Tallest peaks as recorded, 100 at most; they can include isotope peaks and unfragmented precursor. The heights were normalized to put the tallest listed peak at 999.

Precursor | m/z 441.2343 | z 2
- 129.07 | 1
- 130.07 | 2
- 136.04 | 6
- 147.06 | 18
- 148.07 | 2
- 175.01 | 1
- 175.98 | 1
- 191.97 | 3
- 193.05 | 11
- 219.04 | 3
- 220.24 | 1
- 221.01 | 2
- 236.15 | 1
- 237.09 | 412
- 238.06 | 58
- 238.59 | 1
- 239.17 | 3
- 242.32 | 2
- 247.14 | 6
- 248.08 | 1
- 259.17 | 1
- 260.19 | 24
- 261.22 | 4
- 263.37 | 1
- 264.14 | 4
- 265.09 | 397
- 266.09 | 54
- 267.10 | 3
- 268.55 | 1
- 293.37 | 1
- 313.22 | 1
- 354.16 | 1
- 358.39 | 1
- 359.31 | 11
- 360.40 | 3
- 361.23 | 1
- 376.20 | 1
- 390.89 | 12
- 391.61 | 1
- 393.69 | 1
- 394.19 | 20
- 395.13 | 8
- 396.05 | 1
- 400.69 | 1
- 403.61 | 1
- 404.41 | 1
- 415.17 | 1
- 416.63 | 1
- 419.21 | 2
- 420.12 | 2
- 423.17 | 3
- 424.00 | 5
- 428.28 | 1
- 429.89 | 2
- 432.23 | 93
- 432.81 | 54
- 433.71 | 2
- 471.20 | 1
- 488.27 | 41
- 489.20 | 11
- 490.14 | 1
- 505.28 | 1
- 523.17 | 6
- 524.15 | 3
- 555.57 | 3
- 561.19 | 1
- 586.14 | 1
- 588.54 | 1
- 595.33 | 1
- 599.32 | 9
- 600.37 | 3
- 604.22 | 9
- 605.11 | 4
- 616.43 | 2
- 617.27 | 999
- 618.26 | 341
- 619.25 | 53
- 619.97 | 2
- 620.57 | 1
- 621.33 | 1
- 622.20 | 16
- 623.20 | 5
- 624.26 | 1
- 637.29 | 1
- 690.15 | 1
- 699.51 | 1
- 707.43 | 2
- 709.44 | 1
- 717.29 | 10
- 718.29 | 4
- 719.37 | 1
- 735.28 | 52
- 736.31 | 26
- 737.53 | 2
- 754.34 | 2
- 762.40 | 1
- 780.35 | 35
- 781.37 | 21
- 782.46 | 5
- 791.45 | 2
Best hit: TYEEVLK, probability 0.99
Modifications: none; Calculated monoisotopic mass: 880.4542 Da; Explained intensity: 83%; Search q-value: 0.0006; Neutral mass: 880.454 Da; Residues whose order the peaks leave open: E4-V5
Peaks accounted for:
mz,ion
237.09,a2
260.19,y2
265.09,b2
432.23,prec-H2O 2+
488.27,y4
489.20,y4 isotope
617.27,y5
618.26,y5 isotope
735.28,b6
736.31,b6 isotope
780.35,y6
781.37,y6 isotope

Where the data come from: The origin of the sample is Homo sapiens. Conditions of this sample: material: blood serum; extract: monomeric IgA1 fraction. Enzyme: trypsin. The data come from LTQ Orbitrap Velos. MS2 resolution: low (0.5 m/z tolerance).